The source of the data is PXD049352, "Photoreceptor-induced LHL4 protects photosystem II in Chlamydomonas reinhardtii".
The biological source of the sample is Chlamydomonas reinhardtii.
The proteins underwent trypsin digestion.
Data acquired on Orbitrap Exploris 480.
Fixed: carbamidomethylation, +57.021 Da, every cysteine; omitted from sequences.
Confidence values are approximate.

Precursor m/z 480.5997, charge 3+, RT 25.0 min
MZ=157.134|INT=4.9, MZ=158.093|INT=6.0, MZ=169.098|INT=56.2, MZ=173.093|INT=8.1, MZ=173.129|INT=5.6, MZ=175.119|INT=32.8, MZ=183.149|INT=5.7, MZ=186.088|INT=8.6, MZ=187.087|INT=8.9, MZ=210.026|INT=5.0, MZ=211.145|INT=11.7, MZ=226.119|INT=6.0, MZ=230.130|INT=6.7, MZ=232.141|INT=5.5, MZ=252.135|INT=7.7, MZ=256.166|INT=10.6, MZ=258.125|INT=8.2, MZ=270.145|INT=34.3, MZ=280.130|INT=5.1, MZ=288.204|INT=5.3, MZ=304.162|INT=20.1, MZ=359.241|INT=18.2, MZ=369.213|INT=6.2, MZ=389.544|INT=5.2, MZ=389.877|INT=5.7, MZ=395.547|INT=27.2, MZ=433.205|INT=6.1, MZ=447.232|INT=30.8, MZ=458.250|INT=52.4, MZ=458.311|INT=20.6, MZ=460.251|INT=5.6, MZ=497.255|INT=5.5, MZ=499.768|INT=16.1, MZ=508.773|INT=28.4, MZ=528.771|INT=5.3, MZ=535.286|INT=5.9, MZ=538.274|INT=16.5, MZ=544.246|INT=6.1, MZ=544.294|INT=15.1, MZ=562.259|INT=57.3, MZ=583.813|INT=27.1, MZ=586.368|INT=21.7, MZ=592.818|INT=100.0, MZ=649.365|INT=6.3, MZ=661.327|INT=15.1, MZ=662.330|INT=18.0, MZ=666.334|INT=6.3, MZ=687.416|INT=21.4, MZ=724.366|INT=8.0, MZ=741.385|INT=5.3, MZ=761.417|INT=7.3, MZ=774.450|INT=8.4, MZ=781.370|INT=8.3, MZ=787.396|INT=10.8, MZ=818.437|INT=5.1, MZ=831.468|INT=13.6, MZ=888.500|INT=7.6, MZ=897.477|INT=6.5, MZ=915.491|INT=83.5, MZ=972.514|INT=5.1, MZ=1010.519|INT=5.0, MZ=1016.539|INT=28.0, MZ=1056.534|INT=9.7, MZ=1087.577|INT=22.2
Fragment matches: 818.44 (y6), 915.49 (y7 +P), 458.25 (y7^2), 1016.54 (y8 +T), 508.77 (y8^2), 1087.58 (y9 +A), 544.29 (y9^2), 592.82 (y10^2 +P), 395.55 (y10^3), 649.37 (y11^2 +L), 256.17 (b3 +AAL), 897.48 (y7-H2O), 499.77 (y8-H2O^2), 535.29 (y9-H2O^2), 583.81 (y10-H2O^2), 252.14 (int(PAT-H2O)), 270.15 (int(PAT))
What it could be:
* AALPATPEEERKK	secure
Mods: none
Chemical formula: C62H106N18O21
Error: -0.5 ppm
Share of listed intensity explained: 45%
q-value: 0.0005
Protein's organism: Chlamydomonas reinhardtii
Neutral mass: 1438.777 Da
Looks chimeric with: AGGSTQVALR/2 at m/z 480.27, with 175.12 (y1), 186.09 (b3), 288.20 (y2), 359.24 (y3), 458.31 (y4), 586.37 (y5), 687.42 (y6), 774.45 (y7), 831.47 (y8)